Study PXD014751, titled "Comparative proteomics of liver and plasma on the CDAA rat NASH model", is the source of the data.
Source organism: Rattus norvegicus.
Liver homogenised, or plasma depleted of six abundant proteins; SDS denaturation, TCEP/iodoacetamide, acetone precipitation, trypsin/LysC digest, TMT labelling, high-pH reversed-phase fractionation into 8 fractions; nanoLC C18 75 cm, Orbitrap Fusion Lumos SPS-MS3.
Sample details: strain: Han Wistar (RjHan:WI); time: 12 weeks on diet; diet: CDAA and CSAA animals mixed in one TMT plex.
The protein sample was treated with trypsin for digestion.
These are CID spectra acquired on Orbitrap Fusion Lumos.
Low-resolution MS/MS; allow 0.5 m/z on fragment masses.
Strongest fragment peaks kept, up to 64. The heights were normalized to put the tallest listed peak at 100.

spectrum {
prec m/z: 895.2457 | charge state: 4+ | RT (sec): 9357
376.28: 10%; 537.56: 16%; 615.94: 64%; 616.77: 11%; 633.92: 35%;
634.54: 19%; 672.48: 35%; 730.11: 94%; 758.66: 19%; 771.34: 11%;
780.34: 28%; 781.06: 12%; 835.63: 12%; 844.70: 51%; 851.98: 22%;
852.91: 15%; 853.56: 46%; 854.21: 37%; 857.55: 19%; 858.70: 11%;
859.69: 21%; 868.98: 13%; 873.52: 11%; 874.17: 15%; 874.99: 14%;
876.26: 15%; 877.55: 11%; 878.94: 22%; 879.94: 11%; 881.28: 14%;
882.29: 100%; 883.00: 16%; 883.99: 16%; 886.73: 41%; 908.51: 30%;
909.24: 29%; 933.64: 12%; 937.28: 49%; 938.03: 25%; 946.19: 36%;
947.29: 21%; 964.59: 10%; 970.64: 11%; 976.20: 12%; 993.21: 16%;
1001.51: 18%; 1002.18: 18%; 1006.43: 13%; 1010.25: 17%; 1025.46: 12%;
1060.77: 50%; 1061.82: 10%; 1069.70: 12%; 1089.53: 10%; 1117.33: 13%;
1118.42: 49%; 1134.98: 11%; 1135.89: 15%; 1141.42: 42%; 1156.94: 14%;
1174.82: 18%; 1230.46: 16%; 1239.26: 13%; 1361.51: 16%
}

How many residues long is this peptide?
A total of 23 residues.

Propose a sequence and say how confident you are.
[TMT6plex]-K[TMT6plex]VGNPFELDTQQGPQVDK[TMT6plex]EQFEK[TMT6plex]
P(correct): 99%
Not ruled out: none

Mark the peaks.
376.28 y1, 615.94 b7++, 633.92 y6++, 672.48 b8++, 730.11 b9++, 780.34 y4, 835.63 b11-H2O++, 844.70 b11++, 853.56 y10++, 857.55 b4, 858.70 b4 isotope, 882.29 y11++, 908.51 b12++, 909.24 y5, 933.64 b19+++, 937.28 b13++, 946.19 y12++, 1010.25 y13++, 1025.46 b21+++, 1060.77 y14++, 1118.42 y15++, 1156.94 b17++, 1174.82 y16++, 1239.26 y17++, 1361.51 y19++

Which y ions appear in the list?
y1, y4, y5, y6, y10, y11, y12, y13, y14, y15, y16, y17 and y19.